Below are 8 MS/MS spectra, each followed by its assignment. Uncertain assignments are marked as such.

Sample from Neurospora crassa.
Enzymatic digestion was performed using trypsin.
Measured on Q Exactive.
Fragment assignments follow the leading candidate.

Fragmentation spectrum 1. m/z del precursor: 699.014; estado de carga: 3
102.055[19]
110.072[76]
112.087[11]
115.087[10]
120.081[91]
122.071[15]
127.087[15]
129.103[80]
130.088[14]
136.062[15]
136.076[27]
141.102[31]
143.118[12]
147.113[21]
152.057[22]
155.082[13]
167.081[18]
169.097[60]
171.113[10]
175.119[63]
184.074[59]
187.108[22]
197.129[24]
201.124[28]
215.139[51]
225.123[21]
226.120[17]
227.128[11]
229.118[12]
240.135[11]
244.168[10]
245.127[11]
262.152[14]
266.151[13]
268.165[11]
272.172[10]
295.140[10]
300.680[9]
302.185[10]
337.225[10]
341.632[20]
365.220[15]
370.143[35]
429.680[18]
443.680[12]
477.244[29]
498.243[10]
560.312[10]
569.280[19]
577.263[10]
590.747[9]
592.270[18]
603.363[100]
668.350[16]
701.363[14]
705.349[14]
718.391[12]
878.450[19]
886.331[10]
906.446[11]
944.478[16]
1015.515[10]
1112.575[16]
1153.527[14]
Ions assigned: y1 175.12 | y4 498.24 | y5 569.28 | y6 668.35 | immonium E 102.06 | immonium H 110.07 | immonium R-NH3 112.09
First choice: KSSIISNLTSES[Phospho]VVAGHER isolated at M+1, probability 15% / KSS[Phospho]IISNLTSESVVAGHER isolated at M+1, probability 10% / KSSIIS[Phospho]NLTSESVVAGHER isolated at M+1, probability 10% / KS[Phospho]SIISNLTSESVVAGHER isolated at M+1, probability 10%
Neutral mass: 2094.020 Da (M+1 peak)

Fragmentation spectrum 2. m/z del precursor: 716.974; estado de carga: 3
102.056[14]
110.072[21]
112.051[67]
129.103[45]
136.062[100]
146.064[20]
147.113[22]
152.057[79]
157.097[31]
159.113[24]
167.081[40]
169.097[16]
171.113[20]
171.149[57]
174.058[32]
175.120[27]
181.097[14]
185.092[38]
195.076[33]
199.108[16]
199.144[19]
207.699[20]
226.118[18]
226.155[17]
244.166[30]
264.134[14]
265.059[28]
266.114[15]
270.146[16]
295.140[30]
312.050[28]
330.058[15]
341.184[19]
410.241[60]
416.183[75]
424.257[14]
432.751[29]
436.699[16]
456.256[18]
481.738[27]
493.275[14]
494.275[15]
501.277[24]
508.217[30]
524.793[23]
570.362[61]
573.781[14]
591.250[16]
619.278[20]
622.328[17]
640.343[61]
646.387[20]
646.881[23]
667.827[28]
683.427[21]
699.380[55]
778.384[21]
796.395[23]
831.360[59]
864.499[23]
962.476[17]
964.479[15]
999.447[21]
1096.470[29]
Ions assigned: y1 147.11 | y2 244.17 | y4 508.22 | b2 199.14 | b5 494.28 | b8 796.40 | y1-H2O 129.10 | y2-H2O 226.16 | y3-H3PO4^2 157.10 | y4-H3PO4 410.24 | y5-H3PO4 591.25 | b8-H2O 778.38 | b10-H3PO4 964.48 | a2 171.15 | immonium H 110.07
First choice: VVTGHSNTVS[Phospho]VTPTT[Phospho]PS[Phospho]PK, probability 30% / VVTGHSNTVSVT[Phospho]PTT[Phospho]PS[Phospho]PK, probability 30% / VVTGHSNTVS[Phospho]VT[Phospho]PTTPS[Phospho]PK, probability 15% / VVTGHSNTVSVT[Phospho]PT[Phospho]TPS[Phospho]PK, probability 5%
Organism: Neurospora crassa | Neutral mass: 2147.900 Da

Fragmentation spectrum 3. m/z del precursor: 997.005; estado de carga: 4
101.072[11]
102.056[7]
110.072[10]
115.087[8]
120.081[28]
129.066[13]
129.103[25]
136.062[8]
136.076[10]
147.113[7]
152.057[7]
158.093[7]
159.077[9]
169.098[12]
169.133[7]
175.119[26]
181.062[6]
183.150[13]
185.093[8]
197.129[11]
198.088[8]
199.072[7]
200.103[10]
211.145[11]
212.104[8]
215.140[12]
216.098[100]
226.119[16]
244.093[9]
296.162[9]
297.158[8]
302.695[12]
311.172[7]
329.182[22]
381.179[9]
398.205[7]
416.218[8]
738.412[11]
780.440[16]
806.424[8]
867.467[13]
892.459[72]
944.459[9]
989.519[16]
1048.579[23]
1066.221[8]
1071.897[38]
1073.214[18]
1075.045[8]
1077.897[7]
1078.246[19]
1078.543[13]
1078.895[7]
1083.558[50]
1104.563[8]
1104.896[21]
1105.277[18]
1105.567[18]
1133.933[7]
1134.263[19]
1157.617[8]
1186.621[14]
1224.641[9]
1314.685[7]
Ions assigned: y1 175.12 | y7 892.46 | y8 989.52 | y11 1314.69 | y19^2 1083.56 | y29^3 1104.56 | b2 216.10 | b3 329.18 | b4 416.22 | y1-NH3 158.09 | y19-NH3^2 1075.05 | b2-H2O 198.09 | b2-NH3 199.07 | b3-H2O 311.17 | b4-H2O 398.21 | immonium Q 101.07 | immonium E 102.06 | immonium F 120.08 | y29^3+i 1104.90
First choice: TNLSASVPTLASERPLT[Phospho]PGLDSRPEPVEPQFVNTQR isolated at M+1, probability 30% / TNLSAS[Phospho]VPTLASERPLTPGLDSRPEPVEPQFVNTQR isolated at M+1, probability 25% / TNLSASVPTLAS[Phospho]ERPLTPGLDSRPEPVEPQFVNTQR isolated at M+1, probability 15% / TNLSASVPT[Phospho]LASERPLTPGLDSRPEPVEPQFVNTQR isolated at M+1, probability 10%
Organism: Neurospora crassa | Neutral mass: 3983.991 Da (M+1 peak)

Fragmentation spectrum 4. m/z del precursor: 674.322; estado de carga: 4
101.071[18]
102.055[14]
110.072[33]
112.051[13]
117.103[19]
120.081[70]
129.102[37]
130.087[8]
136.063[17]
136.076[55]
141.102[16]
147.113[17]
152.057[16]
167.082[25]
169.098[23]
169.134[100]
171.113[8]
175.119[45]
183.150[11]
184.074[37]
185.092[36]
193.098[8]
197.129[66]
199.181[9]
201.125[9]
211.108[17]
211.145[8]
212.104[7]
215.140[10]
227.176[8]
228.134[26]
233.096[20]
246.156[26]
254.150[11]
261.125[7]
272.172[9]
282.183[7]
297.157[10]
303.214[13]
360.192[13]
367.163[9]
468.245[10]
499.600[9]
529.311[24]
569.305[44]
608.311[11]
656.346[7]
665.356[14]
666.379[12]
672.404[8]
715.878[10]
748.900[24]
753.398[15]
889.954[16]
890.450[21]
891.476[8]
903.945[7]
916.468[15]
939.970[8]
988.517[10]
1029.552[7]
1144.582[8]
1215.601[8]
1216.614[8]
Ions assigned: y1 175.12 | y2 246.16 | y5 569.31 | y8-H2O 891.48 | y12-H3PO4^2 665.36 | y13-H3PO4^2 715.88 | y16-H3PO4^2 889.95 | a1 102.06 | a2 233.10 | int. PVG 254.15 | int. PVY 360.19 | immonium Q 101.07 | immonium H 110.07 | immonium Y 136.08 | y16-H3PO4^2+i 890.45
First choice: EMPVYPVGYQTTS[Phospho]HLPRSPPEAR isolated at M+2, probability 30% / EMPVYPVGYQTT[Phospho]SHLPRSPPEAR isolated at M+2, probability 30% / EMPVYPVGYQTTSHLPRS[Phospho]PPEAR isolated at M+2, probability 25%
Organism: Neurospora crassa | Neutral mass: 2693.259 Da (M+2 peak)

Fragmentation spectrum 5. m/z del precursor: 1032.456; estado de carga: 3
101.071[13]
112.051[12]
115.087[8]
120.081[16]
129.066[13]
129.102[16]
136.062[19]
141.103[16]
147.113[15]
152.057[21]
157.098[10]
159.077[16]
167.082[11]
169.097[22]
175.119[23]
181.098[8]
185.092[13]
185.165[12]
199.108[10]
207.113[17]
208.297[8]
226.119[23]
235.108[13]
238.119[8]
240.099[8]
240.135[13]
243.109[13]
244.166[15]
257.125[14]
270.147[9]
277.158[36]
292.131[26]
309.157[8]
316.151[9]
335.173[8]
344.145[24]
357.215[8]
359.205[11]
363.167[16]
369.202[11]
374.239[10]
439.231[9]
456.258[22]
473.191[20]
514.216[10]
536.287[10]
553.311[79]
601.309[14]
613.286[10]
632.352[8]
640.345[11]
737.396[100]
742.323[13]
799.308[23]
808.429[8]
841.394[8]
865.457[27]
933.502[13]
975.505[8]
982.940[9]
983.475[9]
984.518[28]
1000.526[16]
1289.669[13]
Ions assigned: y1 147.11 | y3 374.24 | y9 1000.53 | b4 473.19 | y1-H2O 129.10 | y3-NH3 357.22 | immonium Q 101.07
First choice: LEDDGPTSAPTPATM[Oxidation]GT[Phospho]PQMPQMNGVQVK isolated at M+1, probability 20% / LEDDGPTSAPT[Phospho]PATM[Oxidation]GTPQMPQMNGVQVK isolated at M+1, probability 5%
Neutral mass: 3094.346 Da (M+1 peak)

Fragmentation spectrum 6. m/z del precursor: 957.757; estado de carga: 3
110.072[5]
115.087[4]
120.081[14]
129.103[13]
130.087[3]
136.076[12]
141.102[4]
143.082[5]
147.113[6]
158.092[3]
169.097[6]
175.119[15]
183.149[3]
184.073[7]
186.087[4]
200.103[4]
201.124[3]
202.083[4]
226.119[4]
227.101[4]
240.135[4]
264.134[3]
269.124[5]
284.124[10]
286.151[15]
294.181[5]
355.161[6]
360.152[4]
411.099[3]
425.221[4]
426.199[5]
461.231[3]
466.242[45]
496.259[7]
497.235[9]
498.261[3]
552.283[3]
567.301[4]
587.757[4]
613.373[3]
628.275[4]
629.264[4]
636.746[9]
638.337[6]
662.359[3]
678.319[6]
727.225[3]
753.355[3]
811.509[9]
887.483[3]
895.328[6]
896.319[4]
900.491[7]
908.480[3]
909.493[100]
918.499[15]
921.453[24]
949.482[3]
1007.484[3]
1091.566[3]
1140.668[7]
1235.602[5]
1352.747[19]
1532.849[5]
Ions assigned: y1 147.11 | y2 294.18 | y3 425.22 | y4 496.26 | y5 567.30 | y6 638.34 | y7 753.36 | y9 921.45 | y9^2 461.23 | y11 1091.57 | y13 1235.60 | b12^2 636.75 | y1-H2O 129.10 | y1-NH3 130.09 | b6-H3PO4 629.26 | b8-H2O 895.33 | b8-NH3 896.32 | b12-H3PO4^2 587.76 | int. GSG-H2O 184.07 | int. GSG 202.08 | int. PAD 284.12 | int. PADA 355.16 | int. SSNA 360.15 | int. PADAA 426.20 | int. PADAAA 497.24 | immonium F 120.08 | immonium Y 136.08
First choice: S[Phospho]RNSSDSVSSNAAQYGSGIPADAAAMFK isolated at M+2, probability 30% / SRNSS[Phospho]DSVSSNAAQYGSGIPADAAAMFK isolated at M+2, probability 25% / SRNS[Phospho]SDSVSSNAAQYGSGIPADAAAMFK isolated at M+2, probability 20% / SRNSSDS[Phospho]VSSNAAQYGSGIPADAAAMFK isolated at M+2, probability 10%
Organism: Neurospora crassa | Neutral mass: 2870.249 Da (M+2 peak)

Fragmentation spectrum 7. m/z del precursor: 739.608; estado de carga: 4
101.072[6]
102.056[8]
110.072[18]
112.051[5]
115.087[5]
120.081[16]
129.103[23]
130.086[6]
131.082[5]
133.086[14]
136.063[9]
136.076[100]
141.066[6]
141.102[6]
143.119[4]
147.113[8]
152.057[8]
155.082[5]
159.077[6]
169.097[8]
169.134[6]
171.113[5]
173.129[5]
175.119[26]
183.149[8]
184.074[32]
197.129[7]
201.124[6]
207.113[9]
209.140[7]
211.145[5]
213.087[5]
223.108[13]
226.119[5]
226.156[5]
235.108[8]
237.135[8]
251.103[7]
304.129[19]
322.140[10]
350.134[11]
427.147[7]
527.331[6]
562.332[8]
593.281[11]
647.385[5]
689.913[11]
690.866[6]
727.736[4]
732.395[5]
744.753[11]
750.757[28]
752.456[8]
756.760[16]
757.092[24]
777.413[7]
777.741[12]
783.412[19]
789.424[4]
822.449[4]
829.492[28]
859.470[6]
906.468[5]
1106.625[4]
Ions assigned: y1 175.12 | y10^2 562.33 | y12^2 647.39 | y14^2 752.46 | y16^2 829.49 | b2 159.08 | b3 322.14 | y10-NH3 1106.63 | b2-H2O 141.07 | b3-H2O 304.13 | a2 131.08 | int. YAD 350.13 | immonium Y 136.08
First choice: ASYADPGS[Phospho]GRSS[Phospho]PGPLAVPSRPVTPTLR isolated at M+2, probability 45% / ASYADPGSGRS[Phospho]S[Phospho]PGPLAVPSRPVTPTLR isolated at M+2, probability 35% / ASYADPGS[Phospho]GRS[Phospho]SPGPLAVPSRPVTPTLR isolated at M+2, probability 5%
Organism: Neurospora crassa | Neutral mass: 2954.403 Da (M+2 peak)

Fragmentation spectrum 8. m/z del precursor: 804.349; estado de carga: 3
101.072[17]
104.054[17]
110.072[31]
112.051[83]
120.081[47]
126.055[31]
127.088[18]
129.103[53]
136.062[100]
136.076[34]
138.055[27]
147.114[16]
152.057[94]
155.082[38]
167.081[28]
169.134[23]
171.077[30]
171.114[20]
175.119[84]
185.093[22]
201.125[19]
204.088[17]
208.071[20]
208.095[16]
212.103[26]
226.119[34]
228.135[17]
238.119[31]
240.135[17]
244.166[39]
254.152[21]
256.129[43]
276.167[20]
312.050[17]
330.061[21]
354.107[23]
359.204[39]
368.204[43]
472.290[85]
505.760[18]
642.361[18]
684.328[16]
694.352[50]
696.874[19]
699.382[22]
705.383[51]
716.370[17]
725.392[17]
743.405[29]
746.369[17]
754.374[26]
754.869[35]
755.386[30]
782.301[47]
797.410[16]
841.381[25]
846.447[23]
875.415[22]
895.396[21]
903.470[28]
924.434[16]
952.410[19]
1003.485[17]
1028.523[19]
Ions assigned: y1 175.12 | y2 276.17 | y4 472.29 | y7 841.38 | b7 782.30 | b8 895.40 | b9 952.41 | y4-NH3^2 228.14 | y6-H3PO4 642.36 | y7-H3PO4 743.41 | y10-H3PO4 1028.52 | b3-H3PO4 368.20 | b7-H3PO4 684.33 | b8-H3PO4 797.41 | int. GPG 212.10 | immonium Q 101.07 | immonium M 104.05
First choice: RQT[Phospho]GMGALGSTSGPGMTTS[Phospho]PVTR isolated at M+1, probability 80% / RQT[Phospho]GMGALGSTSGPGMTT[Phospho]SPVTR isolated at M+1, probability 5%
Organism: Neurospora crassa | Neutral mass: 2410.025 Da (M+1 peak)